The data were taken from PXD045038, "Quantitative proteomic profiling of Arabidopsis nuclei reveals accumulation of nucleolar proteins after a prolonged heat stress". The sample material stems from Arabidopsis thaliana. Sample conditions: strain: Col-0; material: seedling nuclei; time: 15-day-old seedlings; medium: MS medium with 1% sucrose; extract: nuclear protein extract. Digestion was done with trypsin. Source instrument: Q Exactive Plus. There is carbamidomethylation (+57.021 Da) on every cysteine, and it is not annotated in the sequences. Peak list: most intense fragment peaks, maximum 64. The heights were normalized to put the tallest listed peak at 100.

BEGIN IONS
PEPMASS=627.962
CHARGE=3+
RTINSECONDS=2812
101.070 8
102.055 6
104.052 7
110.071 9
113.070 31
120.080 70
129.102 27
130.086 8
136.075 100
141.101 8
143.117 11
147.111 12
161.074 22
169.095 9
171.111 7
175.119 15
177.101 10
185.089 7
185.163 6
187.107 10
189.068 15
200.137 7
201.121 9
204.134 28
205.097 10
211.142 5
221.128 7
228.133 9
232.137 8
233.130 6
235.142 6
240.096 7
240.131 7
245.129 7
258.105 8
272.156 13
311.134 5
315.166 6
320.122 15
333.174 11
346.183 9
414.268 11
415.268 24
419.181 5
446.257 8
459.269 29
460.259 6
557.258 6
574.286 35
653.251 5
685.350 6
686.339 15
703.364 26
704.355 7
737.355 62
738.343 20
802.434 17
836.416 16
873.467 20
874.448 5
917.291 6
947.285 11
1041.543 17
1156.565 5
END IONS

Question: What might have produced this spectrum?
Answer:
1) GMFGMTTDPAAVQELEGK (almost certain, 99%)

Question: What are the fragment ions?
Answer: 101.070 -> imm Q, 102.055 -> imm E, 104.052 -> imm M, 120.080 -> imm F, 129.102 -> y1-H2O, 130.086 -> y1-NH3, 147.111 -> y1, 161.074 -> a2, 187.107 -> y2-NH3, 189.068 -> b2, 204.134 -> y2, 240.131 -> internal PAA, 315.166 -> y3-H2O, 333.174 -> y3, 446.257 -> y4, 685.350 -> y6-H2O, 686.339 -> y6-NH3, 703.364 -> y6, 802.434 -> y7, 873.467 -> y8, 1041.543 -> y10, 1156.565 -> y11

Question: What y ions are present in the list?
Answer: y1, y2, y3, y4, y6, y7, y8, y10 and y11.

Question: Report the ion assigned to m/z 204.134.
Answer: m/z 204.134 is y2: the last 2 residues (GK), charge 1+.

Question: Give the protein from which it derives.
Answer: Glutathione S-transferase F8, chloroplastic (GSTF8, Q96266), residues 172 to 189 (shared; other genes: 4).